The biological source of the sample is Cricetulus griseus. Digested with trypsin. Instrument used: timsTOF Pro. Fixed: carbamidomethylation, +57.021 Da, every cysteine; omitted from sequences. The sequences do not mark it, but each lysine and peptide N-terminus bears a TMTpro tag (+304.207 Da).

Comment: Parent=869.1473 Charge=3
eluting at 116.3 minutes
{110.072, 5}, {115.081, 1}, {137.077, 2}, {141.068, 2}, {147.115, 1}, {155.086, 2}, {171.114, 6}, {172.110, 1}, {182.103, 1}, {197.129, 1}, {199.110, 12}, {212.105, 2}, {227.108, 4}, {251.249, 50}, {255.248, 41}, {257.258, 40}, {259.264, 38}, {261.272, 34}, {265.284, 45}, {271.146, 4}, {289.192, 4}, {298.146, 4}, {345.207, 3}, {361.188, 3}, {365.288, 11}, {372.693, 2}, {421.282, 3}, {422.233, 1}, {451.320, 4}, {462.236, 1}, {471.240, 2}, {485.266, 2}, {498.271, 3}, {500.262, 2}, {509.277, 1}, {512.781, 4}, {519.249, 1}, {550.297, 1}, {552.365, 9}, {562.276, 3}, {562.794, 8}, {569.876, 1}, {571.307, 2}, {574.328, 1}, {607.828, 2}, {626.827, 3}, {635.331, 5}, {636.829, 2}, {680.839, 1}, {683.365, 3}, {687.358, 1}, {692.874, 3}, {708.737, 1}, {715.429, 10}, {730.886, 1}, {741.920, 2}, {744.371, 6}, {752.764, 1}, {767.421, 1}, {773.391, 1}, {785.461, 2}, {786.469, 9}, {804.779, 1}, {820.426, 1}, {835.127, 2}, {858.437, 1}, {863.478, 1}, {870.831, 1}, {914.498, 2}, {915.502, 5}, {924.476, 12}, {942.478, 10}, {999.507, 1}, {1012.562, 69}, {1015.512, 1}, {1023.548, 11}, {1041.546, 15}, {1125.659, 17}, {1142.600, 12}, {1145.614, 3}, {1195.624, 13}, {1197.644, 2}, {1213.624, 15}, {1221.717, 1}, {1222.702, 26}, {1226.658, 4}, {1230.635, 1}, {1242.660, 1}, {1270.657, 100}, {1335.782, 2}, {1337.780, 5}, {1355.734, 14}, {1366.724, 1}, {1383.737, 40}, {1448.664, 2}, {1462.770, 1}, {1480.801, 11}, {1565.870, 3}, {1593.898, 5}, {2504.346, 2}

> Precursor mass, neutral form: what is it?
Multiplying (m/z − 1.00728) by 3 gives a neutral mass of 2604.420 Da.

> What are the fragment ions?
451.320 y1 +K | 552.365 y2 +T | 715.429 y3 +Y | 786.469 y4 +A | 915.502 y5 +E | 1012.562 y6 +P | 1125.659 y7 +L | 1222.702 y8 +P | 1335.782 y9 +L | 687.358 b4 | 744.371 b5 +G | 372.693 b5++ | 942.478 b7 +PT | 1041.546 b8 +V | 1142.600 b9 +T | 1213.624 b10 +A | 1270.657 b11 +G | 1383.737 b12 +L | 1480.801 b13 +P | 498.271 y6-NH3++ | 924.476 b7-H2O | 1023.548 b8-H2O | 562.794 b9-H2O++ | 1195.624 b10-H2O | 626.827 b11-H2O++ | 683.365 b12-H2O++ | 1462.770 b13-H2O | 1242.660 a11 | 1355.734 a12 | 863.478 parent-NH3+++ | 171.114 int. GL | 212.105 int. GGP | 421.282 int. LPLP | 110.072 imm H

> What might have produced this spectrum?
MHGGGPTVTAGLPLPEAYTK
Probability: 0.99